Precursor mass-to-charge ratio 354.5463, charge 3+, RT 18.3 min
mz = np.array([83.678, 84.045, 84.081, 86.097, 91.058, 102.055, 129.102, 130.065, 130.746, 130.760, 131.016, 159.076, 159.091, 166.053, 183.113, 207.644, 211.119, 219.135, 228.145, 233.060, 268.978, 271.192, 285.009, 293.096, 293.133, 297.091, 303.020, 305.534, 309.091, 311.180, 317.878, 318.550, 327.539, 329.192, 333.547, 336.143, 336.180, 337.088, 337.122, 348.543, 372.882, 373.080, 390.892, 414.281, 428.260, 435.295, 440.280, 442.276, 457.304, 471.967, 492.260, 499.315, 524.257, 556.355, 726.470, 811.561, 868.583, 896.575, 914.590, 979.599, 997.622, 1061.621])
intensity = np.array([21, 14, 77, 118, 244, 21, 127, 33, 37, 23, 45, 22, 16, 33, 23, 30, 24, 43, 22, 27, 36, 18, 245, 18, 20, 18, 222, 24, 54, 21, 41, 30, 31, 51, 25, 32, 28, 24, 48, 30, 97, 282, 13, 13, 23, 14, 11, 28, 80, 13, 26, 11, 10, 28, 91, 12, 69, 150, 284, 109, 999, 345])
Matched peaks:
y1 +M[Oxidation]	166.053
y4 +RLG	492.260
b2 +AR	228.145
b3 +T	329.192
b4 +L	442.276
b6 +KR	726.470
b8 +LG	896.575
y1-CH4SO	102.055
y2-CH4SO	159.076
y4-CH4SO	428.260
y5-CH4SO	556.355
b2-NH3	211.119
b3-H2O	311.180
b8-NH3^2	440.280
a4	414.281
a8	868.583
precursor-H2O^3	348.543
precursor	1061.621
imm K-NH3	84.081
imm L/I	86.097
Match: ARTLKRLGM[Oxidation] (prob. 90%)
Mods: oxidation on M9
Molecular formula: C44H84N16O12S
Monoisotopic mass: 1060.6175 Da
Bond coverage: 6 of 8
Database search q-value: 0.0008
Protein: Lysozyme C (LYZ, P61626)
Position in protein: 27-35
Species: Homo sapiens
Residues the ladder does not order: A1-R2, L7-G8

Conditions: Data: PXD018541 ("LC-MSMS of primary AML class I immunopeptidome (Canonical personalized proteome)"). The biological source of the sample is Homo sapiens. Conditions of this sample: material: leukemic blasts; clinical group: acute myeloid leukemia; extract: MHC class I peptides. Peptides analyzed as is, no protease digest. MS used: Q Exactive HF.